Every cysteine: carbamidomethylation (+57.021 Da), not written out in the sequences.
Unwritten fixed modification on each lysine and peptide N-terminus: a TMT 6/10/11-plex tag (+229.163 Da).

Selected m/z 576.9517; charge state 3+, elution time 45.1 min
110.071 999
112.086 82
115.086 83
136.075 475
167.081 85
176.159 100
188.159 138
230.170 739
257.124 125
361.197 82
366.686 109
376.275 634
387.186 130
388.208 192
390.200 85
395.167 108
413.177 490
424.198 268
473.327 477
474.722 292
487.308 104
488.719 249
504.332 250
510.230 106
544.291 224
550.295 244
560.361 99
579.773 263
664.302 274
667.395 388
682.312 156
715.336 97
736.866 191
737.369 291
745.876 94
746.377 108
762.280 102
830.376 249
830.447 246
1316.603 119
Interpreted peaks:
y1 +K 376.28
y2 +P 473.33
b1 +C 390.20
b4(2+) +GER 366.69
b5(2+) +D 424.20
b6(2+) +E 488.72
b4-NH3 715.34
b8-H3PO4(2+) 579.77
prec-H3PO4(3+) 544.29
imm(R-NH3) 112.09
cleaved tag 230.17
Leading candidate: CGERDELS(ph)PK
Match probability: 0.99
Mods: phosphorylation on S8
Theoretical neutral mass: 1727.8319 Da
Mass error: +0.8 ppm
Share of listed intensity explained: 34%
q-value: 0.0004
Taxon: Homo sapiens
Measured neutral mass: 1727.833 Da
Order not shown by the fragments: G2-R4, L7-S8

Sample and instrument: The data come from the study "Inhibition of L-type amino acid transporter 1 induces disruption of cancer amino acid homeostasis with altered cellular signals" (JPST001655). Derived from Homo sapiens. Conditions of this sample: material: biliary tract cancer cells; strain: KKU-055; time: 30 min; extract: Fe(III)-IMAC phosphopeptide enrichment. Proteolysis: trypsin. The measurements were made on Q Exactive.